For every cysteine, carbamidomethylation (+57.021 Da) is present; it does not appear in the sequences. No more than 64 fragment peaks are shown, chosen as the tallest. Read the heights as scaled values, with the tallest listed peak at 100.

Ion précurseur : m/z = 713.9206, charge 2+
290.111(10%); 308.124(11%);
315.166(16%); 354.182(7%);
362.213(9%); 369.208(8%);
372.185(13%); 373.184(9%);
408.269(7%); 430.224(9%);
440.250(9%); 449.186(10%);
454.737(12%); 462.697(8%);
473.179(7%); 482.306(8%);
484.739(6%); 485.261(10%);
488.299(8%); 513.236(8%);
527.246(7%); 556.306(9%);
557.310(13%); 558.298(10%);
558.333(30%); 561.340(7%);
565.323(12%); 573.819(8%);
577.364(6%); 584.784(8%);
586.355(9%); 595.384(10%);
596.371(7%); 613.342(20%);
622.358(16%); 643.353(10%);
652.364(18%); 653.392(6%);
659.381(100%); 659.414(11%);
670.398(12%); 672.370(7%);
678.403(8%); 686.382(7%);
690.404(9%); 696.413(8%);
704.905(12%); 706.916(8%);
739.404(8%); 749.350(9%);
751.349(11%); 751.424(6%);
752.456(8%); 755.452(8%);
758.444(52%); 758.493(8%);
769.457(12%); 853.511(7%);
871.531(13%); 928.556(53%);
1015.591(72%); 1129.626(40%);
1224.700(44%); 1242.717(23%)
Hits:
  AIINSGLVTAQALR: 99%
Calculated monoisotopic mass: 1425.8304 Da | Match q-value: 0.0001 | Protein match: 4-hydroxythreonine-4-phosphate dehydrogenase (pdxA, Q9A7N4) | Species: Caulobacter vibrioides | Neutral mass: 1425.827 Da | Peptide ends: one end was not made by the enzyme | Order not fixed by the main ion series: A10-R14
Peak annotations: y5+ = 558.333, y6+ +T = 659.381, y7+ +V = 758.444, y8+ +L = 871.531, y9+ +G = 928.556, y10+ +S = 1015.591, y11+ +N = 1129.626, y11++ = 565.323, y12+ +I = 1242.717, y13++ +I = 678.403, b6+ = 556.306, y8-H2O+ = 853.511, y12-H2O+ = 1224.700, y12-NH3++ = 613.342, b7-NH3+ = 652.364, b8-NH3+ = 751.424, p-H2O++ = 704.905, int INS = 315.166, int INSG = 372.185

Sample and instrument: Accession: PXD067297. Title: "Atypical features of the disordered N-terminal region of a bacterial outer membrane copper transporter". The material is from Caulobacter vibrioides NA1000. Conditions of this sample: strain: NA1000; medium: PYE. Proteins were proteolysed with trypsin. The experiment used timsTOF Pro as its mass spectrometer.